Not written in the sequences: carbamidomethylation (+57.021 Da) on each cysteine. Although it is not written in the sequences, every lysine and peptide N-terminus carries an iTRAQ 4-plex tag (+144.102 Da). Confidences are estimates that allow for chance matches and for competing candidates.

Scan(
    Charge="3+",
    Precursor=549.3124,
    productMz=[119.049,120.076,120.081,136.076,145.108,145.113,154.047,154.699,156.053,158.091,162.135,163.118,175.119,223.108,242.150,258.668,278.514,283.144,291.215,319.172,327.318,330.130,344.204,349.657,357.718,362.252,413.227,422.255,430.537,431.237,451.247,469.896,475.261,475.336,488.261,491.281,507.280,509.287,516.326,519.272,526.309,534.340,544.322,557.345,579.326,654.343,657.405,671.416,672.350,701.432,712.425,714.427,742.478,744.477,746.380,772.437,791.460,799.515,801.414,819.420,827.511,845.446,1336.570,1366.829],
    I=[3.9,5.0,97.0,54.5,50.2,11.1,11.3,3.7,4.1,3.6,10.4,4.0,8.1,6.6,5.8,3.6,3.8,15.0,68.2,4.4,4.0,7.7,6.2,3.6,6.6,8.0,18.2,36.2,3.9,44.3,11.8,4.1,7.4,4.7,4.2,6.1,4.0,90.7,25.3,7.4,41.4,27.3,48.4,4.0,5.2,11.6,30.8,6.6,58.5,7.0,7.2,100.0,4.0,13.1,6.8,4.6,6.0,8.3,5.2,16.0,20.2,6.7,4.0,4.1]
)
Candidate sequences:
* AQSILGLFYSMK | very strong
PTMs: only the fixed ones
Chemical formula: C71[13C]6H124N16[15N]2O19S
Theoretical neutral mass: 1644.9153 Da
Error: +0.1 ppm
Intensity explained: 74%
Cleavages seen: 10 of 11
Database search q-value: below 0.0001
Protein's organism: Mus musculus
Precursor neutral mass: 1644.915 Da
Residues the ladder does not order: A1-Q2
What each peak is: imm. F at 120.081 | imm. Y at 136.076 | tag ion at 145.108 | y1 at 291.215 | b2 at 344.204 | b3-H2O at 413.227 | y2 at 422.255 | b3 at 431.237 | y3-H2O at 491.281 | y3 at 509.287 | a4 at 516.326 | b4-H2O at 526.309 | b4 at 544.322 | y4-H2O at 654.343 | b5 at 657.405 | y4 at 672.350 | b6 at 714.427 | a7 at 799.515 | y5-H2O at 801.414 | y5 at 819.420 | b7 at 827.511

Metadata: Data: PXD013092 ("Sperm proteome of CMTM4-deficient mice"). This one is from Mus musculus. The peptides come from proteins digested with trypsin. Mass spectrometer used: Q Exactive.